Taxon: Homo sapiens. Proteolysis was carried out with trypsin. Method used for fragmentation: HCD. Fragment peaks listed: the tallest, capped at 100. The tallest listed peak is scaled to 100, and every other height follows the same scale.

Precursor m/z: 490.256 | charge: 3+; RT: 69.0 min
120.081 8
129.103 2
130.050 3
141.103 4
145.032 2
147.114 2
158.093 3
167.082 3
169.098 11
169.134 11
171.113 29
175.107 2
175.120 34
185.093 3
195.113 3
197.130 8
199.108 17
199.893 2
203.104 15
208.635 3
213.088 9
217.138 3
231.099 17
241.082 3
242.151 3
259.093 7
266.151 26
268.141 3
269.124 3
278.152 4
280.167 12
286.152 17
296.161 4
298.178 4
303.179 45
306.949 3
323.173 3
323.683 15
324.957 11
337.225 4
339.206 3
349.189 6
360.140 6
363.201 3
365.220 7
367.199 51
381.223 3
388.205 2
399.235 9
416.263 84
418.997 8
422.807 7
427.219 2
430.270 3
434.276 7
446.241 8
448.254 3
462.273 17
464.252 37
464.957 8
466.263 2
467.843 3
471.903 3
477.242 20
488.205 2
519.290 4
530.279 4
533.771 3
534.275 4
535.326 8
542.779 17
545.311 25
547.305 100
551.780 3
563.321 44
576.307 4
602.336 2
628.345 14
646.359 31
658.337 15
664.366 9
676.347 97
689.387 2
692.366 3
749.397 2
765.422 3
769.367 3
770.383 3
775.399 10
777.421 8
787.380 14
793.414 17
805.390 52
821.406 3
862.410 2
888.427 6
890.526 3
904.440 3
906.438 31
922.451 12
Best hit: TPPAPVTEEMLQR
Certainty: 95%
Other contenders: -
Modified residues: none
Monoisotopic mass: 1467.7392 Da
Protein match: Stabilizer of axonemal microtubules 5 (SAXO5, Q8NA69)
Organism: Homo sapiens
Measured neutral mass: 1467.746 Da
Annotated peaks: 141.10 -> PA-28 internal, 158.09 -> y1-17, 169.10 -> PA internal, 169.13 -> PV-28 internal, 171.11 -> a2, 175.12 -> y1, 195.11 -> PP internal, 197.13 -> PV internal, 199.11 -> b2, 203.10 -> TE-28 internal, 208.64 -> y3(2+), 213.09 -> TE-18 internal, 231.10 -> TE internal, 241.08 -> EE-18 internal, 242.15 -> LQ internal, 259.09 -> EE internal, 266.15 -> PPA internal, 278.15 -> b3-18, 280.17 -> PVT-18 internal, 286.15 -> y2-17, 296.16 -> b3, 298.18 -> PVT internal, 303.18 -> y2, 339.21 -> a4, 349.19 -> b4-18, 360.14 -> TEE internal, 363.20 -> PPAP internal, 365.22 -> PAPV internal, 367.20 -> b4, 399.24 -> y3-17, 416.26 -> y3, 427.22 -> PVTE internal, 446.24 -> b5-18, 462.27 -> PPAPV internal, 464.25 -> b5, 530.28 -> y4-17, 535.33 -> a6, 542.78 -> y9-18(2+), 545.31 -> b6-18, 547.31 -> y4, 551.78 -> y9(2+), 563.32 -> b6, 646.36 -> b7-18, 658.34 -> y5-18, 664.37 -> b7, 676.35 -> y5, 765.42 -> a8, 775.40 -> b8-18, 787.38 -> y6-18, 793.41 -> b8, 805.39 -> y6, 888.43 -> y7-18, 904.44 -> b9-18, 906.44 -> y7, 922.45 -> b9